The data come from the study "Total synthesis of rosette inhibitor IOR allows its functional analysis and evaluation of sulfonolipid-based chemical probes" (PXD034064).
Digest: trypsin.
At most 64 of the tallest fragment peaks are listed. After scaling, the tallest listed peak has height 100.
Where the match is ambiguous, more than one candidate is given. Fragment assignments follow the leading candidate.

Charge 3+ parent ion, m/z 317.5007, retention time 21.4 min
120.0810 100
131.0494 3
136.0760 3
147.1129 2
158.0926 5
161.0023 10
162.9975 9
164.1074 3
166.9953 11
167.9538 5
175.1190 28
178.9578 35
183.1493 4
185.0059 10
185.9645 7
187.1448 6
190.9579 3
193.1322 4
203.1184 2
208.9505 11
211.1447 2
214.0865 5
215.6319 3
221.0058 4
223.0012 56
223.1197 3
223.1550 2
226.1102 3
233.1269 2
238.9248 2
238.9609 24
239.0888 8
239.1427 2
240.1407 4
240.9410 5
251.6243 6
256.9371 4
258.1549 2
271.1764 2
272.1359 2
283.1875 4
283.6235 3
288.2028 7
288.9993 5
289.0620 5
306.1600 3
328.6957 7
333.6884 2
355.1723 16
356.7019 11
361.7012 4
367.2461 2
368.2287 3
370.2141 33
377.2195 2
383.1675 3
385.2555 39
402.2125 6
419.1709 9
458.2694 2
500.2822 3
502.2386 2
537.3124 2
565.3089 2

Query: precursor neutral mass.
A neutral mass of 949.480 Da follows from (m/z − 1.00728) × 3.

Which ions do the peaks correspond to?
175.1190 is y1 +R | 288.2028 is y2 +I | 385.2555 is y3 +P | 193.1322 is y3^2 | 500.2822 is y4 +D | 328.6957 is y5^2 +R | 402.2125 is y6^2 +M[Oxidation] | 226.1102 is b3^2 +FM[Oxidation]R | 283.6235 is b4^2 +D | 158.0926 is y1-17 | 271.1764 is y2-17 | 367.2461 is y3-18 | 368.2287 is y3-17 | 370.2141 is y6-64^2 | 502.2386 is b4-64 | 419.1709 is internal M[Oxidation]RD | 120.0810 is immonium F

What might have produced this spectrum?
FM[Oxidation]RDPIR
P(correct): 99%

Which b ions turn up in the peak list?
b3 and b4.

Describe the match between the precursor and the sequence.
Theory gives m/z 317.5007; the error is then -0.1 ppm.